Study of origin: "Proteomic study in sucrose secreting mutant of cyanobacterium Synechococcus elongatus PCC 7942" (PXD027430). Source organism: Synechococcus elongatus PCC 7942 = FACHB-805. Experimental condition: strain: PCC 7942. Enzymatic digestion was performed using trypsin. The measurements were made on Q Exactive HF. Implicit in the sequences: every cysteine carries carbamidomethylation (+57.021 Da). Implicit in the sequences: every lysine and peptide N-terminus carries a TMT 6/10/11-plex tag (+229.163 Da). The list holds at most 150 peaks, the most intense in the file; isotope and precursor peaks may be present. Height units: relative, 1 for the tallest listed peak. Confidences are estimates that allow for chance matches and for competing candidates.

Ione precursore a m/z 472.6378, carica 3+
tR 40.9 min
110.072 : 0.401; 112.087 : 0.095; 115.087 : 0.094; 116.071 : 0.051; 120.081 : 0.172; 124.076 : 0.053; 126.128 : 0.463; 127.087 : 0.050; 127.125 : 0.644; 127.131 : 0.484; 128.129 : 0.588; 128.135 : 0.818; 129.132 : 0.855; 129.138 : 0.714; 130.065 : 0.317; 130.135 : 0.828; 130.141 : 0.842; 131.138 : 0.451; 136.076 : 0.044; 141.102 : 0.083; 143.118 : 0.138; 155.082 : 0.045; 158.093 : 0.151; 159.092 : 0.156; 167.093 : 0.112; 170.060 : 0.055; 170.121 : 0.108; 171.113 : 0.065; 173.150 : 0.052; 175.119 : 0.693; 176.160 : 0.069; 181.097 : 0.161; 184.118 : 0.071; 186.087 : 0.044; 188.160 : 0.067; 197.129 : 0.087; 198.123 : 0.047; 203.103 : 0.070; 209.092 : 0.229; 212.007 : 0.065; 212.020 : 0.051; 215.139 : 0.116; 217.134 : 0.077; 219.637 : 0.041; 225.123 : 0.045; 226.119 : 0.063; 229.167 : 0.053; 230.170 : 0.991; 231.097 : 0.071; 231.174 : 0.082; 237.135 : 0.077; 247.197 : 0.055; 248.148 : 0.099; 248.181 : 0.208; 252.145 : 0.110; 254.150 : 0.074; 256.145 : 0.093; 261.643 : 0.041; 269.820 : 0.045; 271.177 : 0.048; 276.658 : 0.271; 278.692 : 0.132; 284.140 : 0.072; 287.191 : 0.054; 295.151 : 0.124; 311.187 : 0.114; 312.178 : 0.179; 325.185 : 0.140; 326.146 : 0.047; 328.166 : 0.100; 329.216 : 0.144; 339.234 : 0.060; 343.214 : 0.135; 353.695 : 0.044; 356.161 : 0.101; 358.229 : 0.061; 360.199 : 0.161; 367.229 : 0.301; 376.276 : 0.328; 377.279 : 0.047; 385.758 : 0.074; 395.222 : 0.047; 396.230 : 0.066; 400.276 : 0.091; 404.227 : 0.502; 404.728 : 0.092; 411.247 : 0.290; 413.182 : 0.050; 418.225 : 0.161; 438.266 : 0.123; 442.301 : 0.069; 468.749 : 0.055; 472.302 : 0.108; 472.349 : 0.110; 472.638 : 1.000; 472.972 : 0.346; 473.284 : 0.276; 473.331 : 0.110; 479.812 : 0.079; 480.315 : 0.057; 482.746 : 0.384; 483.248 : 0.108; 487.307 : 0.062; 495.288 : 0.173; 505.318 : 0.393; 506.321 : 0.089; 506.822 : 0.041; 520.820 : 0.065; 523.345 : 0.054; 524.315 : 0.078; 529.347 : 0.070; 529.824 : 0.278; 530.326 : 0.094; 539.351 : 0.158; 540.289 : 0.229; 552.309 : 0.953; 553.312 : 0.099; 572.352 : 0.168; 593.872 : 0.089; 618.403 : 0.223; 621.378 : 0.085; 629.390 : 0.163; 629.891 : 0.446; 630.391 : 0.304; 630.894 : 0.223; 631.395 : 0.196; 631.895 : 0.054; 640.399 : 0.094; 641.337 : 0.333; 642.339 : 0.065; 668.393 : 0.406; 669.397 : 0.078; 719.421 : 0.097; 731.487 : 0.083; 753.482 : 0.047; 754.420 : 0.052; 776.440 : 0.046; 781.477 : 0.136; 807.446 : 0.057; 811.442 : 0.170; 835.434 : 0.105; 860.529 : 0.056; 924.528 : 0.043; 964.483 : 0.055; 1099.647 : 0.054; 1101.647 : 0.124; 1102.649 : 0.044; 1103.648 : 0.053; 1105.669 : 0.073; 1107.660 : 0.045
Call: GLREIIEK [90%]
Modifications: only the fixed ones; Formula: C58[13C]8H116N14[15N]2O17; Calculated monoisotopic mass: 1414.8913 Da; Explained intensity: 44%; From protein: Phycobiliprotein ApcE (apcE, P28035); Location: 187-194; Observed mass: 1414.892 Da; Order not shown by the fragments: none
Fragment matches: 112.087 -> imm. R-NH3, 126.128 -> tag reporter, 127.125 -> tag reporter, 127.131 -> tag reporter, 128.129 -> tag reporter, 128.135 -> tag reporter, 129.132 -> tag reporter, 129.138 -> tag reporter, 130.135 -> tag reporter, 130.141 -> tag reporter, 131.138 -> tag reporter, 230.170 -> cleaved tag, 231.174 -> cleaved tag iso1, 278.692 -> b3^2, 287.191 -> b1, 343.214 -> b4^2, 376.276 -> y1, 377.279 -> y1 iso1, 400.276 -> b2, 472.638 -> precursor^3, 472.972 -> precursor^3 iso1, 487.307 -> y2-H2O, 505.318 -> y2, 506.321 -> y2 iso1, 520.820 -> b7^2, 539.351 -> b3-NH3, 618.403 -> y3, 668.393 -> b4-NH3, 669.397 -> b4-NH3 iso1, 731.487 -> y4, 781.477 -> b5-NH3, 860.529 -> y5
Probable co-eluting peptide: HAGGPWELGLTEVHR (4+, m/z 472.76): 175.119 -> y1, 312.178 -> y2, 411.247 -> y3, 438.266 -> b2, 495.288 -> b3, 540.289 -> y4, 552.309 -> b4, 641.337 -> y5, 754.420 -> y6, 811.442 -> y7, 924.528 -> y8, 964.483 -> b7